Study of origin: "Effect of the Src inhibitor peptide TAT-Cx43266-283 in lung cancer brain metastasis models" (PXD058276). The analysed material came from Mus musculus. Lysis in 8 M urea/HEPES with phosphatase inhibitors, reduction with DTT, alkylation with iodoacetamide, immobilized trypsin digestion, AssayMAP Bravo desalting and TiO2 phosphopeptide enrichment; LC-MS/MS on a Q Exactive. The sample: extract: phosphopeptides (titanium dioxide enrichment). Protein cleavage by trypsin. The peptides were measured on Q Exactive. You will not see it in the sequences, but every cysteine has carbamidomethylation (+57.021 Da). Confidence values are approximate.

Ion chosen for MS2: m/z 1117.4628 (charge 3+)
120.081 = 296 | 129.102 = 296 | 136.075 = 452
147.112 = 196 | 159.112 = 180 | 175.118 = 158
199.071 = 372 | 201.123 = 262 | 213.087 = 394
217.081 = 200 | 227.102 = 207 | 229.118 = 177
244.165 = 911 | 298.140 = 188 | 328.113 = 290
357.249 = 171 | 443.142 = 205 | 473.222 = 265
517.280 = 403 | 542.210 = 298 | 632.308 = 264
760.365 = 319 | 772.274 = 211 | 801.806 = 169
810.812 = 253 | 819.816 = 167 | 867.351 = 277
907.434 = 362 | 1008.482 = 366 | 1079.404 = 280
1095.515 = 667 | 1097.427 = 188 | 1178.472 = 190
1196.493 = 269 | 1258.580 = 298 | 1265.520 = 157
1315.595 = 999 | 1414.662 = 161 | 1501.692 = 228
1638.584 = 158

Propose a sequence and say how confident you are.
ESESSDHPPMVS(ph)EEDISVGYSTFQDCLPK [fairly confident, 95%]

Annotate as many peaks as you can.
120.08 → F immonium
129.10 → y(1)-H2O
136.08 → Y immonium
147.11 → y(1)
199.07 → b(2)-H2O
201.12 → IS internal
217.08 → b(2)
229.12 → DI internal
244.17 → y(2)
328.11 → b(3)-H2O
357.25 → y(3)
517.28 → y(4)
632.31 → y(5)
760.37 → y(6)
772.27 → b(7)
819.82 → b(15)-H3PO4++
907.43 → y(7)
1008.48 → y(8)
1079.40 → b(10)-H2O
1095.52 → y(9)
1097.43 → b(10)
1178.47 → b(11)-H2O
1196.49 → b(11)
1258.58 → y(10)
1265.52 → b(12)-H3PO4
1315.60 → y(11)
1414.66 → y(12)
1501.69 → y(13)

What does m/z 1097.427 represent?
That peak, m/z 1097.427, is b(10): the first 10 residues (ESESSDHPPM), charge 1+.

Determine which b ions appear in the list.
b2, b7, b10 and b11.